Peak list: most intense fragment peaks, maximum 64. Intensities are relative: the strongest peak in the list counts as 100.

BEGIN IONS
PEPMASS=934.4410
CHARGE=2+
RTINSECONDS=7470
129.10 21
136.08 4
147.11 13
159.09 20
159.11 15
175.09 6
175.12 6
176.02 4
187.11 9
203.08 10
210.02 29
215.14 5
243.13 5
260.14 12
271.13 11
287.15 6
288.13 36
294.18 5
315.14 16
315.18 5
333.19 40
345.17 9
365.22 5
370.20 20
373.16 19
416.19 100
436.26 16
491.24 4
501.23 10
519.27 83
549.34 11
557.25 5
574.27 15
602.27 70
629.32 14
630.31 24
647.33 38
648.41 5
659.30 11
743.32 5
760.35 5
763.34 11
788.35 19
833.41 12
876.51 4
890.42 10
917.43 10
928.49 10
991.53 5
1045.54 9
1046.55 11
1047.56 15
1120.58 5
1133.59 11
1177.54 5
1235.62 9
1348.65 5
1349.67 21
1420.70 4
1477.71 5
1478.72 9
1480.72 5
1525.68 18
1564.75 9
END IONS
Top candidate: MATSGANDEDEVVIAAFK
Confidence: fairly confident, 90%
Other contenders: none close
Chemical formula: C79H126N20O30S
Theoretical neutral mass: 1866.8669 Da
Error: +0.3 ppm
Matched intensity: 17%
Bonds covered: 15 of 17
Measured neutral mass: 1866.867 Da
Stretches of unproven order: M1-A2, E11-V12
Matched peaks:
mz,ion
147.11,y1
294.18,y2
365.22,y3
436.26,y4
549.34,y5
648.41,y6
876.51,y8
991.53,y9
1120.58,y10
1235.62,y11
1349.67,y12
1420.70,y13
1477.71,y14
1564.75,y15
833.41,y16^2
203.08,b2
129.10,y1-H2O
175.09,a2

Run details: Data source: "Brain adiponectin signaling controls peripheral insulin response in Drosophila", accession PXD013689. Origin (species): Drosophila melanogaster. Sample details: material: whole larvae lysate; extract: anti-Myc immunoprecipitation. Protein cleavage by trypsin. Spectrometer: Q Exactive.